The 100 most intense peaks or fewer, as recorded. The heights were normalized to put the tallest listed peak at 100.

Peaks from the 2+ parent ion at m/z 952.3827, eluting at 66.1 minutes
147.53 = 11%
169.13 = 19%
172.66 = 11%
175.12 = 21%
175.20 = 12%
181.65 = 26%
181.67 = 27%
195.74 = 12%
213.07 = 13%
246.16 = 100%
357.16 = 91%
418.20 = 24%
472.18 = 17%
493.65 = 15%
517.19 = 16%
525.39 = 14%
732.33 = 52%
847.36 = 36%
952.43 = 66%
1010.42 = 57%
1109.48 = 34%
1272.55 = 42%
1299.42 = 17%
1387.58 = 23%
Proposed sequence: C(+57.02)PVC(+57.02)DYVYDEANGDAR 0.99
Calculated monoisotopic mass: 1902.7513 Da
Cleavages seen: 10 of 15
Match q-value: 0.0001
Protein: Rubredoxin (rubA, O05894)
Taxon: Mycobacterium tuberculosis
Neutral mass: 1902.751 Da
Interpreted peaks: {"246.16": "y2", "357.16": "b3", "1010.42": "y9", "732.33": "y7", "1272.55": "y11", "847.36": "y8", "1109.48": "y10", "418.20": "y4", "1387.58": "y12", "175.12": "y1", "472.18": "PVC(+57.02)D internal", "517.19": "b4"}

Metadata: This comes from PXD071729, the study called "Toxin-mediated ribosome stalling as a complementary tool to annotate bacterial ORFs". The sample was sourced from Mycobacterium tuberculosis H37Rv. Enzyme used for proteolysis: trypsin. Measured on Orbitrap Eclipse.